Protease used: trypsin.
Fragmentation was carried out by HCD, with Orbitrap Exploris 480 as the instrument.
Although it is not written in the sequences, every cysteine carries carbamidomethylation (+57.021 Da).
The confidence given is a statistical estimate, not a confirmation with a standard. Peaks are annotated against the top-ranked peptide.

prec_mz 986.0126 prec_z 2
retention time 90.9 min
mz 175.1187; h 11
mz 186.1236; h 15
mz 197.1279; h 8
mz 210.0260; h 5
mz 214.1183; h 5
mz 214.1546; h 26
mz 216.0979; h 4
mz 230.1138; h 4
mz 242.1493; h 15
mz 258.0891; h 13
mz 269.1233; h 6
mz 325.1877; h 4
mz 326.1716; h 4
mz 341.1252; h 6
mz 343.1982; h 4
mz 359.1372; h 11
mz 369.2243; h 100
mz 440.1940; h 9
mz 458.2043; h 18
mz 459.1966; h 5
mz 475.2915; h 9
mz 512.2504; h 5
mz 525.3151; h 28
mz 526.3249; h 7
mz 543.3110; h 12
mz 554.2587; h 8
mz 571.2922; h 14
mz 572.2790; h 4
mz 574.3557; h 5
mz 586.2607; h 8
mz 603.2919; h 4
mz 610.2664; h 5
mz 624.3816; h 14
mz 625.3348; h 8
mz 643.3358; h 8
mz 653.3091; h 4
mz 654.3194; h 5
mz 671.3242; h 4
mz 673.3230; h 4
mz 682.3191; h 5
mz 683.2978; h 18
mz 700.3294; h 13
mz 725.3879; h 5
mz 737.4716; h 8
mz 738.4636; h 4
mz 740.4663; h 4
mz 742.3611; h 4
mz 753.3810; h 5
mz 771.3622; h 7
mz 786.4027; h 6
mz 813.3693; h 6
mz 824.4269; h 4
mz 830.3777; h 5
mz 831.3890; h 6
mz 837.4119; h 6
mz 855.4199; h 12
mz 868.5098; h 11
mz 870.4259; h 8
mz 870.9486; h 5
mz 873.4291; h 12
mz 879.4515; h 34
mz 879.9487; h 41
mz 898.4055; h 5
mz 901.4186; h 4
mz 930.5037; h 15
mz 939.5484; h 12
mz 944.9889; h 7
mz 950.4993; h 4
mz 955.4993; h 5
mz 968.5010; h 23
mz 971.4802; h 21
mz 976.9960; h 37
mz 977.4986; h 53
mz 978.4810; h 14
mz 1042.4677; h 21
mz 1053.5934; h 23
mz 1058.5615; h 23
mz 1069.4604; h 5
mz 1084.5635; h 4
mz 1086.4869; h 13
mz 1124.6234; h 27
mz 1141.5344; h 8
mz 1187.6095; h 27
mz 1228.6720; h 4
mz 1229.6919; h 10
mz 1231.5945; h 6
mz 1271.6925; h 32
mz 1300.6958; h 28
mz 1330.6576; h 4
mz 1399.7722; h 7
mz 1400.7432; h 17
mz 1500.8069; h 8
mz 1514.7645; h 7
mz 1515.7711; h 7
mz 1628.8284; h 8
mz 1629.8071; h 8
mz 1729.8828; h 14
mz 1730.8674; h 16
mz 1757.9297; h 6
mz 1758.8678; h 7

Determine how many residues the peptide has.
18 residues.

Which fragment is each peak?
175.12 y1 | 369.22 y3 | 525.32 y5 | 624.38 y6 | 737.47 y7 | 868.51 y8 | 939.55 y9 | 1053.59 y10 | 1124.62 y11 | 1271.69 y12 | 1400.74 y13 | 1514.76 y14 | 1628.83 y15 | 1729.88 y16 | 242.15 b2 | 343.20 b3 | 571.29 b5 | 700.33 b6 | 325.19 b3-18 | 326.17 b3-17 | 554.26 b5-17 | 682.32 b6-18 | 683.30 b6-17 | 830.38 b7-17 | 901.42 b8-17 | 1086.49 b10-17 | 214.15 a2 | 977.00 parent-18^2 | 977.50 parent-17^2 | 197.13 VP internal | 216.10 TN internal | 1515.77 y14 13C

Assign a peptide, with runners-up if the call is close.
QITNNEFANAMLVGVPPR (high, 99%)

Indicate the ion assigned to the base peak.
Peak m/z 369.2243 -> y3: the last 3 residues (PPR), charge 1+.

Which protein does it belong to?
Gfo/Idh/MocA family oxidoreductase (DWZ95_00930, A0A415NFU6, Bacteroides intestinalis), residues 446 to 463 (shared; other genes: 2).